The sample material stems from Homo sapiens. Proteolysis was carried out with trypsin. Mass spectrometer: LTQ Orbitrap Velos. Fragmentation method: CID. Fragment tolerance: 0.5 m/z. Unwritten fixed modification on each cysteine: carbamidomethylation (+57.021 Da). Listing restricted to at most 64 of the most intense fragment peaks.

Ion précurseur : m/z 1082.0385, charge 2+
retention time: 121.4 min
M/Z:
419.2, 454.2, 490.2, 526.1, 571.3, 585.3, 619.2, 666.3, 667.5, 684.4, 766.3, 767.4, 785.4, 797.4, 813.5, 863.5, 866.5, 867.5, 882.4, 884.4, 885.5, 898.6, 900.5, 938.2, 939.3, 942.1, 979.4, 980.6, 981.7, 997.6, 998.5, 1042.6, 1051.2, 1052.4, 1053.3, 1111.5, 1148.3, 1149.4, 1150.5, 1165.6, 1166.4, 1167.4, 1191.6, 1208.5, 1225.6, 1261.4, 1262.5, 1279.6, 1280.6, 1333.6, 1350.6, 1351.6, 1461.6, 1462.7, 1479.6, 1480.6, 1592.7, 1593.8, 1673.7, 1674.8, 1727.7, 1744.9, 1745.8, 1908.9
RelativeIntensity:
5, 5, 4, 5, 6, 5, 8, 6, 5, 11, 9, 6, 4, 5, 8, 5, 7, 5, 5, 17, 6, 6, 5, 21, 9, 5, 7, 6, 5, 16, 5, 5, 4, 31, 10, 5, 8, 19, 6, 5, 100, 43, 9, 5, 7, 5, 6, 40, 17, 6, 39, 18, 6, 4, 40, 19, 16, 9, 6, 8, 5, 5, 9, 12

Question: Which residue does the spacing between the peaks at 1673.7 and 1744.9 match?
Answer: Gap of 71.2 observed, consistent with residue mass 71.0 for alanine (A).

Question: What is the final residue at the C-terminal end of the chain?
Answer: That is lysine (K).

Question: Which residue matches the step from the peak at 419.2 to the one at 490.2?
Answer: A gap of 71.0 fits alanine (A), residue mass 71.0.

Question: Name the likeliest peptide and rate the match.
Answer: VTEQLIEAINNGDFEAYTK[Label:13C(6)15N(2)], 0.99

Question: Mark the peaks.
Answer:
- y3, 419.2
- y4, 490.2
- b5, 571.3
- y5, 619.2
- b6-18, 666.3
- b6, 684.4
- y6, 766.3
- a7, 785.4
- b7, 813.5
- y7-18, 863.5
- b8-18, 866.5
- b8, 884.4
- b8 isotope, 885.5
- y8, 938.2
- y8 isotope, 939.3
- b9-18, 979.4
- b9, 997.6
- b9 isotope, 998.5
- y9, 1052.4
- y9 isotope, 1053.3
- b10, 1111.5
- y10-17, 1149.4
- y10-17 isotope, 1150.5
- y10, 1166.4
- y10 isotope, 1167.4
- b11-17, 1208.5
- b11, 1225.6
- y11-17, 1262.5
- y11, 1279.6
- y11 isotope, 1280.6
- y12-17, 1333.6
- y12, 1350.6
- y12 isotope, 1351.6
- y13-18, 1461.6
- y13, 1479.6
- y13 isotope, 1480.6
- y14, 1592.7
- y14 isotope, 1593.8
- b15, 1673.7
- b16-17, 1727.7
- b16, 1744.9

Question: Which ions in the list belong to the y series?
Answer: y3, y4, y5, y6, y8, y9, y10, y11, y12, y13 and y14.

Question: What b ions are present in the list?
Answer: b5, b6, b7, b8, b9, b10, b11, b15 and b16.